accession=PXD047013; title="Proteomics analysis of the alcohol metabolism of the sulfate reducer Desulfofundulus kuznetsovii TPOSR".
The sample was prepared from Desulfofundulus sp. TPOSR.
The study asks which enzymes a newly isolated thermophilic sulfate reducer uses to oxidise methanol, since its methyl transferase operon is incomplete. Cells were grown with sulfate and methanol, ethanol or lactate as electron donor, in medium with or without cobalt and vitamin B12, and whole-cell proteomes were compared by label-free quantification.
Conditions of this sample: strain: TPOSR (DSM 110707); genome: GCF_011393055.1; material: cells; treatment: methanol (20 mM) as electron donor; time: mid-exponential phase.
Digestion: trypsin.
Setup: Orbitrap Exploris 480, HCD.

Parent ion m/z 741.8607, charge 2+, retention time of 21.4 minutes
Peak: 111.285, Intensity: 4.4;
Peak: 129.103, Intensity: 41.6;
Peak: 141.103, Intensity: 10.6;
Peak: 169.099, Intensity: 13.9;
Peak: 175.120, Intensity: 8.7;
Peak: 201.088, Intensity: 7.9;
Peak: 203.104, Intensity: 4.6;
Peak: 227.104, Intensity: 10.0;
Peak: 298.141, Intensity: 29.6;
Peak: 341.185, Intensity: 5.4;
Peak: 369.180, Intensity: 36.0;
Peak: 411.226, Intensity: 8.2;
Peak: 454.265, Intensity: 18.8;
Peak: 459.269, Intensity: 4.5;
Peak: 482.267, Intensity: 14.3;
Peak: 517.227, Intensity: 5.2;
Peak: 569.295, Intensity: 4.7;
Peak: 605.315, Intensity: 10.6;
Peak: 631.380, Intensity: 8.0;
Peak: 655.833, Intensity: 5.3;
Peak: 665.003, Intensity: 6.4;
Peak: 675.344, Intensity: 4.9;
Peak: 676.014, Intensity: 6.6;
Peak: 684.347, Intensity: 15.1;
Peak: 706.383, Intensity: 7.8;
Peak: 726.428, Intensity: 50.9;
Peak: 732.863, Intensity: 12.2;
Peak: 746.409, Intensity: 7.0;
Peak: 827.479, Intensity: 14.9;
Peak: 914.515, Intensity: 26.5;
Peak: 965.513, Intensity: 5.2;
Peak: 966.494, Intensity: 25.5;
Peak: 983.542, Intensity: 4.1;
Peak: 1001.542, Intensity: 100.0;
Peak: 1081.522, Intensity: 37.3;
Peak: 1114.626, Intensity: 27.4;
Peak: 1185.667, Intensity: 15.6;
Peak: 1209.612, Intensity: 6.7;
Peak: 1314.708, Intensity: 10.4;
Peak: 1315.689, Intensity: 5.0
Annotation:
- 1081.522: y(9)
- 966.494: y(8)
- 684.347: y(12)^2+
- 732.863: precursor-H2O^2+
- 605.315: y(10)^2+
- 175.120: y(1)
- 631.380: y(5)
- 746.409: y(6)
- 1209.612: y(10)
- 655.833: y(11)^2+
- 517.227: b(5)
- 675.344: y(12)-H2O^2+
Candidate: DGTKDGYDLELTR (high)
PTMs: none; Formula: C62H99N17O25; Monoisotopic mass: 1481.6998 Da; From protein: Imidazole glycerol phosphate synthase subunit HisF (hisF, A0A1M6IUI9); Precursor neutral mass: 1481.707 Da; Order not fixed by the main ion series: G6-Y7, L9-T12